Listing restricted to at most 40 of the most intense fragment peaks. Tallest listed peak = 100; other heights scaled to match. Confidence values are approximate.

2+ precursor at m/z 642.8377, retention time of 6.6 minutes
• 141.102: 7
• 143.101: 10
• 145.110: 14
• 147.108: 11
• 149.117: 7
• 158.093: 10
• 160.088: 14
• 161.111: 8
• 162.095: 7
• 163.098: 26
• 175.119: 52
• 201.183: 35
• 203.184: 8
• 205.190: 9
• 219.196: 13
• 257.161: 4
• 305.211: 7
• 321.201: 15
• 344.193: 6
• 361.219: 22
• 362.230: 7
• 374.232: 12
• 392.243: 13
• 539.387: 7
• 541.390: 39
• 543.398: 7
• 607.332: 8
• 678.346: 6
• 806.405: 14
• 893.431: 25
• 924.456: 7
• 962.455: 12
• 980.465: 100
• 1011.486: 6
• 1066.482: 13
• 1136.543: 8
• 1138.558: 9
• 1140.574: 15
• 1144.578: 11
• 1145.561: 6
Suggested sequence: [+304.2054]-SSGASTESVR (very strong)
PTMs: an iTRAQ 8-plex tag on the N-terminus
Monoisotopic mass: 1283.6624 Da
Bonds covered: 6 of 9
Observed mass: 1283.661 Da
Residues the ladder does not order: G3-A4, S5-E7
Explained peaks:
y1-NH3	158.093
y1	175.119
y2-NH3	257.161
intact tag	305.211
y3-NH3	344.193
y3	361.219
b1	392.243
b4	607.332
y6	678.346
y8	806.405
y9	893.431
b7	924.456
b8	1011.486

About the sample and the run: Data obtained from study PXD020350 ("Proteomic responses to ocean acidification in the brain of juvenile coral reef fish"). This sample is of Acanthochromis polyacanthus origin. Sample conditions: material: whole brain; time: juvenile, 5 weeks old; extract: protein, tryptic peptides, SCX fractionated; mixed channels: control and elevated CO2 (short-term, long-term, inter-generational) for sensitive and tolerant parental phenotypes. Protease used: trypsin. Data acquired on Q Exactive HF.